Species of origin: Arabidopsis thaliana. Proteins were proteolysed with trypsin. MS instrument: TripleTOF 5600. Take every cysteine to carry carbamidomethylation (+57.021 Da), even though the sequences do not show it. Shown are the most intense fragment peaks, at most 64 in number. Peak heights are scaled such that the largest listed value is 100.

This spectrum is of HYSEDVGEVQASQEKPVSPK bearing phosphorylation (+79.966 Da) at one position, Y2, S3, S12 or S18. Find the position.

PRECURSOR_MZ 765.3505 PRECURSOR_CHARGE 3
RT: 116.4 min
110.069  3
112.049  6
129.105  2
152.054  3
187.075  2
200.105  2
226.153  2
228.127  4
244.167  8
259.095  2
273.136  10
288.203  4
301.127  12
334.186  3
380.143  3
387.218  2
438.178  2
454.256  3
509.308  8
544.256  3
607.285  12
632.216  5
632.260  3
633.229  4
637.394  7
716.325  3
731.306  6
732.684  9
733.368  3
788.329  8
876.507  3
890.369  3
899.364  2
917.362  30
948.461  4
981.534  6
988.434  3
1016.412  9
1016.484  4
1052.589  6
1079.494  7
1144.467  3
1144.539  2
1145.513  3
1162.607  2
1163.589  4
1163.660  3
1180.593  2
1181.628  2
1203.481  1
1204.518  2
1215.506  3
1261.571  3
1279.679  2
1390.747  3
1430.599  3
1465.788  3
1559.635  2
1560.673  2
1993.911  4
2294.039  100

Site = S18; peptide = HYSEDVGEVQASQEKPVS[Phospho]PK. Fits S18, not S12: y5 at 607.285, b13 at 1430.599 and b14 at 1559.635. The fragment evidence, y5 at 607.285, b7 at 788.329 and b8 at 917.362, agrees with S18 but not with S3. It is S18, and not Y2, that fits b2 at 301.127, y5 at 607.285 and b8 at 917.362.

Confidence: very high
Labelled peaks: 110.069 [imm H], 226.153 [y2-H2O], 244.167 [y2], 273.136 [a2], 301.127 [b2], 380.143 [internal YSE], 509.308 [y5-H3PO4], 607.285 [y5], 637.394 [y6-H3PO4], 731.306 [b6], 732.684 [p-H3PO4+++], 788.329 [b7], 899.364 [b8-H2O], 917.362 [b8], 948.461 [y18-H3PO4++], 981.534 [y9-H3PO4], 1052.589 [y10-H3PO4], 1079.494 [y9], 1215.506 [b11], 1261.571 [y11-NH3], 1279.679 [y12-H3PO4], 1430.599 [b13], 1465.788 [y14-H3PO4], 1559.635 [b14], 1993.911 [y18], 2294.039 [p]